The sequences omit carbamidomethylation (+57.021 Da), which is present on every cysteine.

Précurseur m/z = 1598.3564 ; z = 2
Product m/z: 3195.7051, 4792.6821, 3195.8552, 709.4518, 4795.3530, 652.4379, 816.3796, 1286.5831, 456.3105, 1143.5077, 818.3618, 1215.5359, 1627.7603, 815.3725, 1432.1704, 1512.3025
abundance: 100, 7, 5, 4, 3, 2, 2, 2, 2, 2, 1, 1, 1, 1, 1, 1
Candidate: ATLDVDEAGAEAAAATGIIINTSAFLGPVPVLK [0.60]; or none of these [0.40]
Precursor neutral mass: 3194.698 Da
Ions assigned: y7 = 709.4518 | y6 = 652.4379 | y4 = 456.3105 | b12 = 1143.5077 | b18 = 1627.7603 | b8 = 815.3725 | y31²⁺ = 1512.3025

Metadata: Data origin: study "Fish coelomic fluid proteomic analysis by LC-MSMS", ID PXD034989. Protease used: trypsin. Acquired on timsTOF Pro.